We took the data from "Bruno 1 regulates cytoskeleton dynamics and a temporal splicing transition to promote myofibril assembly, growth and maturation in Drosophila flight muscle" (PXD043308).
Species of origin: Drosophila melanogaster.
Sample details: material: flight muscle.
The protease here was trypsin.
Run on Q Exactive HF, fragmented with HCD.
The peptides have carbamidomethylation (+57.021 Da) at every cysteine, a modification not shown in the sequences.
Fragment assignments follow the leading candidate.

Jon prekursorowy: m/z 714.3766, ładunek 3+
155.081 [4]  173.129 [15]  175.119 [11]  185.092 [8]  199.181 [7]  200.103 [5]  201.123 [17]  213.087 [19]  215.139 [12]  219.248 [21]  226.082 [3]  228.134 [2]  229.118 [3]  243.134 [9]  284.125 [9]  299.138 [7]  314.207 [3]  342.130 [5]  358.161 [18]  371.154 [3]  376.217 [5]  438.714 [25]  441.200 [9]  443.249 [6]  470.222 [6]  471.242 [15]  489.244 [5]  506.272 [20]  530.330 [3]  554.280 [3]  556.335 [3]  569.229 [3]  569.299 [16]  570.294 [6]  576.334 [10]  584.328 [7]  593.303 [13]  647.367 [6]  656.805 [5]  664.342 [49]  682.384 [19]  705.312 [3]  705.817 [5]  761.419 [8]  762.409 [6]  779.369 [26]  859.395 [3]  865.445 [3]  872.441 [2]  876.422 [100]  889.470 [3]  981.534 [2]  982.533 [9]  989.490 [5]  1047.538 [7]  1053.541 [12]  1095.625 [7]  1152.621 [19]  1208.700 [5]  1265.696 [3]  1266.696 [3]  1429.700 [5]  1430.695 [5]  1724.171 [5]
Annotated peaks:
y1 +R: 175.119
y4 +PAY: 506.272
y5 +S: 593.303
y6 +A: 664.342
y7 +D: 779.369
y8 +P: 876.422
y8(2+): 438.714
y13: 1429.700
b2 +LE: 243.134
b3 +D: 358.161
b4 +L: 471.242
b5 +I: 584.328
b9: 1053.541
b10 +V: 1152.621
b11 +L: 1265.696
y4-NH3: 489.244
y8-NH3: 859.395
a2: 215.139
a4: 443.249
a5: 556.335
internal SP: 185.092
internal DL-CO: 201.123
internal PD: 213.087
internal DL: 229.118
internal PDA: 284.125
internal PDE: 342.130
internal PDAS: 371.154
internal PDEV: 441.200
internal KPDE: 470.222
internal PDEVL: 554.280
b11 13C: 1266.696
y13 13C: 1430.695
Call: LEDLIKPDEVLPDASPAYR
Est. probability: 0.99
Not ruled out: none
Mods: none
Elemental formula: C96H153N23O32
Mass error: +1.3 ppm
Share of listed intensity explained: 68%
Bonds covered: 13 of 18
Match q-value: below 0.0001
Order not shown by the fragments: L1-E2, P7-E9, P16-Y18